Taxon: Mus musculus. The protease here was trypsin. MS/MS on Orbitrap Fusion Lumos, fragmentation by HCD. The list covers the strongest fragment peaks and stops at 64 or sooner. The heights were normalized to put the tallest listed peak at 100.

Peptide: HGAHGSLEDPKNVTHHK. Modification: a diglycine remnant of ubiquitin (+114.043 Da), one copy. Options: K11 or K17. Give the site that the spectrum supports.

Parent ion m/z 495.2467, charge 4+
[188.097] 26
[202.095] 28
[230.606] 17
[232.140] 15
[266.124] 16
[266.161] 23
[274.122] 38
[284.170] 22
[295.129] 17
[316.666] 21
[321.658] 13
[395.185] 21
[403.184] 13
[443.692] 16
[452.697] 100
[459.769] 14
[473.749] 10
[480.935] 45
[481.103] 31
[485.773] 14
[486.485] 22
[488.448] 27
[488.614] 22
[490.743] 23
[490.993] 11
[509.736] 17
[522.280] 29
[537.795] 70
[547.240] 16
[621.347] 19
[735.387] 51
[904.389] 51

Evidence: y2+ at 284.170, y4+ at 522.280 and y5+ at 621.347. Fits K11. Does not fit K17. HGAHGSLEDPK[GG]NVTHHK, with K11 as the site.

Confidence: very high, 99%
Annotated peaks:
202.10: b4++
230.61: b5++
266.12: b3+
266.16: y2-H2O+
274.12: b6++
284.17: y2+
321.66: b7-H2O++
395.19: b8++
403.18: b4+
443.69: b9-H2O++
452.70: b9++
490.74: p-H2O++++
490.99: p-NH3++++
522.28: y4+
537.80: y8++
547.24: b6+
621.35: y5+
735.39: y6+
904.39: b9+